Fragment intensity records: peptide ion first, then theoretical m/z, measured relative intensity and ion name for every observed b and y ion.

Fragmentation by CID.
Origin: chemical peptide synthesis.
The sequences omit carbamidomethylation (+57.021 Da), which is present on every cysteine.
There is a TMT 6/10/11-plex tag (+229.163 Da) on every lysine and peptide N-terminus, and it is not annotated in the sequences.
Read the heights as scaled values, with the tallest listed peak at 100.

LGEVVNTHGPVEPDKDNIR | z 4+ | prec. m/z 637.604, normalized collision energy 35
343.2543	1	b1
402.2459	11	y3
437.7690	35	y5++
438.9120	5	y9+++
495.2825	2	y6++
517.2729	8	y4
529.3184	8	b3
535.9564	28	y12+++
540.3060	16	b8++
543.8089	49	y7++
568.8167	33	b9++
569.6390	10	y13+++
607.6533	3	y14+++
608.3302	11	y8++
617.3431	4	b10++
628.3867	12	b4
657.8644	3	y9++
666.8773	1	b11++
673.6989	5	y16+++
677.7141	1	b15+++
706.3907	23	y10++
716.0563	19	b16+++
716.7131	6	y17+++
727.4551	12	b5
731.3986	10	b12++
734.9015	100	y11++
735.7202	41	y18+++
754.0706	4	b17+++
791.7653	7	b18+++
803.4310	20	y12++
837.4385	13	b14++
841.4981	9	b6
853.9548	5	y13++
874.5308	1	y5
910.9763	6	y14++
942.5458	11	b7
1010.0447	1	y16++

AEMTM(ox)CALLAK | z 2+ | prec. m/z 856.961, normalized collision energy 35
301.2073	13	b1
376.2757	100	y1
430.2499	48	b2
447.3128	52	y2
560.3969	44	y3
561.2904	52	b3
642.3398	5	y9++
662.3381	13	b4
673.4810	32	y4
706.8611	6	y10++
744.5181	25	y5
809.3735	19	b5
904.5488	32	y6
969.4041	11	b6
1040.4413	22	b7
1051.5841	3	y7
1152.6318	19	y8
1153.5253	40	b8
1266.6094	32	b9
1283.6724	24	y9
1337.6465	27	b10
1412.7148	8	y10

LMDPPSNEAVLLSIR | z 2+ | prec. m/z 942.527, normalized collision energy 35
343.2543	5	b1
474.2948	6	b2
589.3217	97	b3
648.3695	1	y12++
771.5087	2	y7
1101.6262	2	y10
1198.6790	2	y11
1295.7318	100	y12
1410.7587	2	y13
1541.7992	2	y14

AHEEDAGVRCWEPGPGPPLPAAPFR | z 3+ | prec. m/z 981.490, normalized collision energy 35
301.2073	4	b1
419.2401	3	y3
434.7556	2	y8++
438.2662	6	b2
470.2221	2	b7++
483.2820	6	y9++
490.2773	2	y4
511.7927	1	y10++
519.7563	1	b8++
560.3191	3	y11++
561.3143	2	y5
567.3088	8	b3
588.8298	3	y12++
597.8069	5	b9++
637.3562	9	y13++
658.3671	11	y6
677.8222	3	b10++
696.3514	10	b4
701.8775	2	y14++
770.8619	7	b11++
771.4512	5	y7
794.9172	3	y15++
811.3784	77	b5
835.3832	57	b12++
868.5040	6	y8
874.9325	8	y16++
882.4155	6	b6
883.9095	7	b13++
912.4203	11	b14++
939.4370	14	b7
952.9830	15	y17++
960.9467	36	b15++
965.5567	22	y9
989.4574	5	b16++
1002.5173	2	y18++
1022.5782	4	y10
1031.0280	10	y19++
1037.9838	2	b17++
1038.5054	8	b8
1066.5465	100	y20++
1086.5101	4	b18++
1119.6310	10	y11
1124.0601	18	y21++
1143.0521	9	b19++
1176.6523	6	y12
1188.5813	26	y22++
1191.5786	1	b20++
1194.6064	3	b9
1227.0972	6	b21++
1253.1027	9	y23++
1262.6157	17	b22++
1273.7052	76	y13
1321.6321	37	y24++
1384.6763	21	b24++
1402.7478	3	y14
1540.7164	1	b11
1588.8270	4	y15
1669.7590	7	b12
1748.8577	3	y16
1823.8333	1	b14
1977.9075	1	b16

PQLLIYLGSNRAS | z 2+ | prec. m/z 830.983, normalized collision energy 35
333.1881	1	y3
447.2310	2	y4
455.2816	27	b2
534.2631	5	y5
568.3656	35	b3
591.2845	22	y6
681.4497	65	b4
704.3686	20	y7
742.9430	100	b11++
778.4615	56	b12++
794.5338	59	b5
867.4319	42	y8
957.5970	41	b6
980.5160	38	y9
1070.6812	26	b7
1093.6000	36	y10
1127.7026	11	b8
1206.6841	13	y11
1214.7346	4	b9
1328.7776	3	b10
1334.7427	4	y12